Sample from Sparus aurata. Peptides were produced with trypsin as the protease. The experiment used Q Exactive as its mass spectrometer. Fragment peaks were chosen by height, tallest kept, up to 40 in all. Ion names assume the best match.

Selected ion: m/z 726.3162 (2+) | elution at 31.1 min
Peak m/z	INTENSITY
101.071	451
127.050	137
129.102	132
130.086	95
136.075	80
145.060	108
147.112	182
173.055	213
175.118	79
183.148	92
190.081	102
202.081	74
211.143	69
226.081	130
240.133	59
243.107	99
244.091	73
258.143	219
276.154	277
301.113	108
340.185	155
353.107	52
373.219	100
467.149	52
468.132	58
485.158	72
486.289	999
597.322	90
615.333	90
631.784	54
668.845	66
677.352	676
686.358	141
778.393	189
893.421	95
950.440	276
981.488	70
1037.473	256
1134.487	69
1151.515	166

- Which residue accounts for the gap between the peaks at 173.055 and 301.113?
  A residue mass of 128.059, that of glutamine (Q), matches the observed gap of 128.058.

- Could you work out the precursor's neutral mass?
  Neutral mass = 2 × (m/z − 1.00728) = 1450.618 Da.

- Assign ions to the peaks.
  147.112 -> y1 +K, 276.154 -> y2 +E, 486.289 -> y4 +PI, 615.333 -> y5 +E, 778.393 -> y6 +Y, 893.421 -> y7 +D, 950.440 -> y8 +G, 1037.473 -> y9 +S, 1151.515 -> y10 +N, 173.055 -> b2 +GD, 301.113 -> b3 +Q, 129.102 -> y1-H2O, 130.086 -> y1-NH3, 258.143 -> y2-H2O, 597.322 -> y5-H2O, 1134.487 -> y10-NH3, 485.158 -> b5-NH3, 145.060 -> a2, 183.148 -> internal-PI-CO, 202.081 -> internal-NS, 211.143 -> internal-PI, 243.107 -> internal-QN, 244.091 -> internal-DQ, 340.185 -> internal-EPI, 101.071 -> imm(Q), 136.075 -> imm(Y)

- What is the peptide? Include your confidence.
  GDQNSGDYEPIEK - almost certain

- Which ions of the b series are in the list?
  b2 and b3.

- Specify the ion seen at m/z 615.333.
  The m/z 615.333 peak is y5, meaning the last 5 residues (EPIEK), charge 1+.